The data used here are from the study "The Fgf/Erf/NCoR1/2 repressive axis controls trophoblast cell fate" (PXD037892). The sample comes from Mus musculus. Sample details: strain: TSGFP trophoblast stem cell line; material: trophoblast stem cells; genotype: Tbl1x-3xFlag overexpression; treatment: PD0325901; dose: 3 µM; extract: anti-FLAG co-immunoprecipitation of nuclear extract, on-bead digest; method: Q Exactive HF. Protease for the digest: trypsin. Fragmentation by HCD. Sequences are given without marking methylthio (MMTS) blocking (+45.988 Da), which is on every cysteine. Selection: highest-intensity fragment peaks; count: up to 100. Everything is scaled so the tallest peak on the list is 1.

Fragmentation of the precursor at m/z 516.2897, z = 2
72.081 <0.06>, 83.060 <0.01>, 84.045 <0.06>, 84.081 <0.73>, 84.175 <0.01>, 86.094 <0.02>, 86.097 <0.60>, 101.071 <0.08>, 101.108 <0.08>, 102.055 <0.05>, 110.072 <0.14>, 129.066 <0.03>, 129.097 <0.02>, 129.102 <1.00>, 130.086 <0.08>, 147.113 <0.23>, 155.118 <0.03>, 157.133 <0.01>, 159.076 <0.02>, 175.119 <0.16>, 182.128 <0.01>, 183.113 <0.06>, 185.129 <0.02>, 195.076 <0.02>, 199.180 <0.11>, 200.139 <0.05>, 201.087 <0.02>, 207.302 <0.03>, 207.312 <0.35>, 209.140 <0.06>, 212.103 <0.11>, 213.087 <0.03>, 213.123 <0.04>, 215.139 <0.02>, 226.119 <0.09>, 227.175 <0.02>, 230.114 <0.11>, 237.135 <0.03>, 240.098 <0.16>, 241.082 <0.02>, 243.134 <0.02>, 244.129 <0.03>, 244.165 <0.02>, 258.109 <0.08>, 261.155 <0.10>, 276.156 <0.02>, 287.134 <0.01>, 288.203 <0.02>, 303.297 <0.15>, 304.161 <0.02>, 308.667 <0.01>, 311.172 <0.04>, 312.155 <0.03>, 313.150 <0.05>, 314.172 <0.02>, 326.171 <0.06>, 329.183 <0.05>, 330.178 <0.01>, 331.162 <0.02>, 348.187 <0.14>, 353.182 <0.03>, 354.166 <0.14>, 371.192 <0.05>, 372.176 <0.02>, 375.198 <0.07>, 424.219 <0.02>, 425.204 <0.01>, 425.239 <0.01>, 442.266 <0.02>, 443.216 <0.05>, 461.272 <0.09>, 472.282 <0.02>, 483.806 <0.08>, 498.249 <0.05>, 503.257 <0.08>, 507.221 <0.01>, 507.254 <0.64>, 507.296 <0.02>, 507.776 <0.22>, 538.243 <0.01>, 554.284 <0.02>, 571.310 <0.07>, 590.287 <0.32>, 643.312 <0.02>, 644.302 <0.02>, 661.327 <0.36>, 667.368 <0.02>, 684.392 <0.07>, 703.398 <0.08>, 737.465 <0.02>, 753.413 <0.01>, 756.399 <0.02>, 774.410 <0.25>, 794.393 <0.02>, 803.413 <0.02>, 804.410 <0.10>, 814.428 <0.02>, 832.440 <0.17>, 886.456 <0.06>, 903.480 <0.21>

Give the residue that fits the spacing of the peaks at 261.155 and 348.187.
The residue matching the gap of 87.032 is serine (S), residue mass 87.032.

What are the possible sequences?
KAELEISNK 99%

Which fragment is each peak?
m/z 84.05: E-H2O immonium
m/z 84.08: K-NH3 immonium
m/z 86.10: L/I immonium
m/z 101.11: a1
m/z 102.06: E immonium
m/z 129.10: y1-H2O
m/z 130.09: y1-NH3
m/z 147.11: y1
m/z 182.13: b2-H2O
m/z 183.11: b2-NH3
m/z 200.14: b2
m/z 213.12: b4-NH3++
m/z 244.13: y2-NH3
m/z 261.16: y2
m/z 311.17: b3-H2O
m/z 312.16: b3-NH3
m/z 314.17: internal AEL
m/z 329.18: b3
m/z 330.18: y3-H2O
m/z 331.16: y3-NH3
m/z 348.19: y3
m/z 354.17: internal ELE-H2O
m/z 372.18: internal ELE
m/z 425.24: b4-NH3
m/z 442.27: b4
m/z 443.22: internal AELE
m/z 461.27: y4
m/z 507.78: precursor-NH3++
m/z 554.28: b5-NH3
m/z 571.31: b5
m/z 667.37: b6-NH3
m/z 684.39: b6
m/z 703.40: y6
m/z 753.41: b7-H2O
m/z 814.43: y7-H2O
m/z 832.44: y7
m/z 886.46: y8-NH3
m/z 903.48: y8
Probable second peptide in the scan: QELASQAER, 2+, precursor 516.26. Ions: y1 175.12, b2 258.11, y2 304.16, b3 371.19, y3 375.20, y4 503.26, y5 590.29, y6 661.33, y7 774.41